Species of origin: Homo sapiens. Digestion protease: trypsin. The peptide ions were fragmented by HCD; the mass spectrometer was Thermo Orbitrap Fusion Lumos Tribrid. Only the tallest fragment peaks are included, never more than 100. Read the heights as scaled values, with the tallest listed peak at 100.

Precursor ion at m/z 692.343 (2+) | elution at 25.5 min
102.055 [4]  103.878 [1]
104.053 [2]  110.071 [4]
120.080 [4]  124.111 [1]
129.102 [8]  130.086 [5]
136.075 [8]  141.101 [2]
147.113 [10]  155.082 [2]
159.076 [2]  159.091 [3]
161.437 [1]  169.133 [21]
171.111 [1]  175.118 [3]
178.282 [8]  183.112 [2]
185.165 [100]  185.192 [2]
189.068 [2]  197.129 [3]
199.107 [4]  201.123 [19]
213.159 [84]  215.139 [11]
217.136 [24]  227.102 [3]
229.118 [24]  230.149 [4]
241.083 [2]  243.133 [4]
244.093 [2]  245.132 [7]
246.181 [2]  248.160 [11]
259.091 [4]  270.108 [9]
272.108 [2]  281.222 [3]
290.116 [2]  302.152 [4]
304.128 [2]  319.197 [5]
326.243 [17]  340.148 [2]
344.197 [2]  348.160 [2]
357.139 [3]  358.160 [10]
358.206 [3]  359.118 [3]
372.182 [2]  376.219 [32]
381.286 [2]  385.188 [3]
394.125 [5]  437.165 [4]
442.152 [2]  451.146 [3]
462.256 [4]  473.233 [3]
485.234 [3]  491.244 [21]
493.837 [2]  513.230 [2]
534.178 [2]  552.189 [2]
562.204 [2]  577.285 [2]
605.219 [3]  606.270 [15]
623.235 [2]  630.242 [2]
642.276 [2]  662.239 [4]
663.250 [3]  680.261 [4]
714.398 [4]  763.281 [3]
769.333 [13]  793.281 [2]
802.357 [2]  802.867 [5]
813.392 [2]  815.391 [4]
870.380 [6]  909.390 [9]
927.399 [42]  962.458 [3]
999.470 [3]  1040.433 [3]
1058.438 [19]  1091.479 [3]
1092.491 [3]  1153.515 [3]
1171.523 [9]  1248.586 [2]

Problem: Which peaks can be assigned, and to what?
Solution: 147.113 is y1; 248.160 is y2; 319.197 is y3; 376.219 is y4; 491.244 is y5; 606.270 is y6; 769.333 is y7; 870.380 is y8; 927.399 is y9; 1058.438 is y10; 1171.523 is y11; 213.159 is b2; 326.243 is b3; 129.102 is y1-H2O; 130.086 is y1-NH3; 230.149 is y2-H2O; 358.206 is y4-H2O; 473.233 is y5-H2O; 909.390 is y9-H2O; 1040.433 is y10-H2O; 1153.515 is y11-H2O; 185.165 is a2; 159.076 is internal GT; 189.068 is internal MG; 217.136 is internal LM-CO; 244.093 is internal DGA; 245.132 is internal LM; 290.116 is internal MGT; 302.152 is internal LMG; 344.197 is internal VLM; 359.118 is internal DDGA; 394.125 is internal YDD; 437.165 is internal GTYD; 451.146 is internal YDDG; 104.053 is imm. M; 136.075 is imm. Y

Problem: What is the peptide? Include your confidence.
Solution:
* IVLMGTYDDGATK (confidence 99%)